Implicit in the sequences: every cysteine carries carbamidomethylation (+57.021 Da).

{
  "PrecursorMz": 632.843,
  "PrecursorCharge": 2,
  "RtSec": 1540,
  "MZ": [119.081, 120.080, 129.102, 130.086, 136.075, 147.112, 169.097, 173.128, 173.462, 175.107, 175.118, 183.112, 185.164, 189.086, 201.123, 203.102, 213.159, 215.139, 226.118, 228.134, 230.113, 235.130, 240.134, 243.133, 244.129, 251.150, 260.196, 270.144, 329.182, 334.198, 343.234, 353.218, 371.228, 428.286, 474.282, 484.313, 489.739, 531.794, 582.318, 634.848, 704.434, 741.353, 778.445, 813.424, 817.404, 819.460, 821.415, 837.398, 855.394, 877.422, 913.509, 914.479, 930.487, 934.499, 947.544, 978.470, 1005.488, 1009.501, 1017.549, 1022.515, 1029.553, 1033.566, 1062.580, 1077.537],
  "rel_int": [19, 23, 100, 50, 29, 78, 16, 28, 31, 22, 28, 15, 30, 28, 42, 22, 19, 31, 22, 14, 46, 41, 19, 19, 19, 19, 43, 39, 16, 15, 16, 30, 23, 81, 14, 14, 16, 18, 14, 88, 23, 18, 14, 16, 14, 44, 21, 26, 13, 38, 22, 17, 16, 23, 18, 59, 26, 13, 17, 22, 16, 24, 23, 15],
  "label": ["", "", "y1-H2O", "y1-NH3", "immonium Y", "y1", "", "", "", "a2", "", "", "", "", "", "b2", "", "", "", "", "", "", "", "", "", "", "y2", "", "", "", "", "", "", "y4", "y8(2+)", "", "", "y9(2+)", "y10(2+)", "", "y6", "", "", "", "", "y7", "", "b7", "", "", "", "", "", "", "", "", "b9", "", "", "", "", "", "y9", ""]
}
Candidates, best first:
#1 TTDKDYLPAIK: very high
PTMs: none; Molecular formula: C57H93N13O19; Theoretical neutral mass: 1263.6711 Da; Matched intensity: 34%; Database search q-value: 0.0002; Neutral mass: 1263.671 Da; Order taken from the database: Y6-L7, P8-A9

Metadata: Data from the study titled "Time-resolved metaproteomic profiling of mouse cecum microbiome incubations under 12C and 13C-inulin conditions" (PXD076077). The protease here was trypsin. Mass spectrometer: Orbitrap Fusion. Fragmentation method: HCD.